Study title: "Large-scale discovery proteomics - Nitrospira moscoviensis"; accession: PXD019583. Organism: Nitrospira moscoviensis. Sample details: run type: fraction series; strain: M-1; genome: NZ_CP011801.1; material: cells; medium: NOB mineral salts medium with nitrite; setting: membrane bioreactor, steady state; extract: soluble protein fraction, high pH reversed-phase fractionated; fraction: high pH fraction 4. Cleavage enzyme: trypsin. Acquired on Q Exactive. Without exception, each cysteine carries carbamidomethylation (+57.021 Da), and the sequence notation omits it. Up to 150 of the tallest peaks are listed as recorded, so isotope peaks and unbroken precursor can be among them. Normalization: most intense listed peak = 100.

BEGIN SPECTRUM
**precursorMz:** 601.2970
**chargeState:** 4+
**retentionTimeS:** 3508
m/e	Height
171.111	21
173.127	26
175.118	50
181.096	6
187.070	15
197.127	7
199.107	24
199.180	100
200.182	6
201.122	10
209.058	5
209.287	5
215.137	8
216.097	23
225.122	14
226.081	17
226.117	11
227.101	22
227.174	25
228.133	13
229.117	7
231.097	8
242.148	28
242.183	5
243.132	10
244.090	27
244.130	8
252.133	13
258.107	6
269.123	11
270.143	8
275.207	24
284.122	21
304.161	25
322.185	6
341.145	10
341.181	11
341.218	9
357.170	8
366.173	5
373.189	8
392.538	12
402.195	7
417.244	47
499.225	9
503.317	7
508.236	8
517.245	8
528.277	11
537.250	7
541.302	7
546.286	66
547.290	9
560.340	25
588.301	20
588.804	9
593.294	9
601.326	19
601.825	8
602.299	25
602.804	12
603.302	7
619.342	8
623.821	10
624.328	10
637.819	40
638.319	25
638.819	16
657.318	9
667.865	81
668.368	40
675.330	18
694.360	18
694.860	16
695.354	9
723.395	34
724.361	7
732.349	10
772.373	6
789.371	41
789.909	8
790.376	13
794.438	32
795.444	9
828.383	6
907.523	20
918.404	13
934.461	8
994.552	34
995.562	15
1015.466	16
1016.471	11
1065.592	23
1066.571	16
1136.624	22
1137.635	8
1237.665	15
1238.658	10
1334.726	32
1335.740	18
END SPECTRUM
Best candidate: LQMVHDLQTHALPEGGEELER
Reliability: 0.99
Monoisotopic mass: 2401.1696 Da
Error: -4.5 ppm
Share of listed intensity explained: 35%
Backbone bonds with an ion: 12 of 20
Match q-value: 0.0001
Protein match: (Glutamate-ammonia-ligase) adenylyltransferase, subunit B (glnEb, A0A0K2G9U0)
Position in protein: 496-516
Protein's organism: Nitrospira moscoviensis
Precursor neutral mass: 2401.159 Da
Order not fixed by the main ion series: L1-Q2, V4-A11
What each peak is: y1 at 175.118, b2-NH3 at 225.122, internal-EGG-H2O at 226.081, b2 at 242.148, internal-EGG at 244.090, internal-PEG at 284.122, y2 at 304.161, internal-HAL at 322.185, internal-PEGG at 341.145, b3 at 373.189, y3 at 417.244, y9++ at 508.236, y4-H2O at 528.277, y4 at 546.286, y4 M+1 at 547.290, b10-H2O++ at 593.294, b11++ at 637.819, b11++ M+1 at 638.319, b11++ M+2 at 638.819, y5-H2O at 657.318, y5 at 675.330, b12++ at 694.360, b12++ M+1 at 694.860, y6 at 732.349, y7 at 789.371, y7 M+1 at 790.376, y8 at 918.404, y9 at 1015.466, y9 M+1 at 1016.471
Further peaks fit a co-eluting peptide: IINEPTAASLAYGLDKK, charge 3, m/z 602.00; its peaks: b2 at 227.174, y2 at 275.207, b3 at 341.218, y4 at 503.317, y5 at 560.340, y6 at 723.395, y7 at 794.438, y8 at 907.523, y9 at 994.552, y10 at 1065.592, y11 at 1136.624, y13 at 1334.726